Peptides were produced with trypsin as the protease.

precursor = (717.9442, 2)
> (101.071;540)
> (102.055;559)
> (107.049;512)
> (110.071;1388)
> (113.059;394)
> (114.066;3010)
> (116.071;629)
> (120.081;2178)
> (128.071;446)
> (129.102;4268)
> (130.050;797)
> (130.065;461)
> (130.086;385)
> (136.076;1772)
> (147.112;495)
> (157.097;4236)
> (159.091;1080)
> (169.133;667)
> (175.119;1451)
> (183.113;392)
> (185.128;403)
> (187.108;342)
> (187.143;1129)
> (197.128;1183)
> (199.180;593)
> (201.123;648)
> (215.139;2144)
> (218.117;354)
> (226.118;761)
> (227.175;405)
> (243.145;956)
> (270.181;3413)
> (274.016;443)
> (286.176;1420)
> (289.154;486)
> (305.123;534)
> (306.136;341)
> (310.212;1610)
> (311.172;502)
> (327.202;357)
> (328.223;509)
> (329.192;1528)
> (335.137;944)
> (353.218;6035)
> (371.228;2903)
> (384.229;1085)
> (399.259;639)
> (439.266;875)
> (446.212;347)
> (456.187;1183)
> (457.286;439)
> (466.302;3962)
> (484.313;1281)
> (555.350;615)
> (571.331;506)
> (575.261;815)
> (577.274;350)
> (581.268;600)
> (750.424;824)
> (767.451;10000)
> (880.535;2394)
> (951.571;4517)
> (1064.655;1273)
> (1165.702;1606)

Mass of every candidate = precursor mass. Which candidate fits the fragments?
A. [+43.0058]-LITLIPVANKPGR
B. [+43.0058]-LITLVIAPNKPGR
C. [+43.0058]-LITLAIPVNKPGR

Answer: C

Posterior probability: 90%
Peaks accounted for:
mz,ion
767.451,y7
353.218,b3-H2O
951.571,y9
129.102,a1
157.097,b1
466.302,b4-H2O
270.181,b2
371.228,b3
880.535,y8
215.139,int IT
310.212,int IPV
1165.702,y11
329.192,y3
175.119,y1
286.176,int TLA
484.313,b4
1064.655,y10
197.128,int PV
187.143,int IT-CO
384.229,y7^2+
243.145,int NK
439.266,int PVNK
750.424,y7-NH3
169.133,int PV-CO
399.259,int ITLA
555.350,b5
328.223,int ITL
571.331,y5
311.172,int PVN
457.286,y4
185.128,int LA